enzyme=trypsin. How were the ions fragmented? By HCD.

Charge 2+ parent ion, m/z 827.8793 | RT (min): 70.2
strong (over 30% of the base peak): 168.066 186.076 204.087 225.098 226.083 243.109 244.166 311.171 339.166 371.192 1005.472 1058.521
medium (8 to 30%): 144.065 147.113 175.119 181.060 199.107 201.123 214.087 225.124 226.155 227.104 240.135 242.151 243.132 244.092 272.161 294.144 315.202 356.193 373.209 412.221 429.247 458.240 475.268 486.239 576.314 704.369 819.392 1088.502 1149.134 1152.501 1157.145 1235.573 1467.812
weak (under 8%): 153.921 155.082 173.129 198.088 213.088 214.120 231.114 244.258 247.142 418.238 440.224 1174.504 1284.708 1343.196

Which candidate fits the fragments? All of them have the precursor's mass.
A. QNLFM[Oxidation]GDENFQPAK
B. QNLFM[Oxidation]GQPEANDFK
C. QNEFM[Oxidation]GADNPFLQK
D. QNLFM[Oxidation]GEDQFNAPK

QNLFM[Oxidation]GEDQFNAPK, listed as D. Matching the b and y ions to the spectrum gives 7 for A, 5 for B, 2 for C and 11 for D.

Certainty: 99%
Peak annotations: 147.11 [y1+] | 225.10 [b2-H2O+] | 226.08 [b2-NH3+] | 226.16 [y2-H2O+] | 243.11 [b2+] | 244.09 [int(DQ)] | 244.17 [y2+] | 315.20 [y3+] | 339.17 [b3-NH3+] | 356.19 [b3+] | 412.22 [y4-NH3+] | 429.25 [y4+] | 486.24 [b4-NH3+] | 576.31 [y5+] | 704.37 [y6+] | 819.39 [y7+] | 1005.47 [y9+] | 1088.50 [y10-CH4SO+] | 1152.50 [y10+] | 1235.57 [y11-CH4SO+]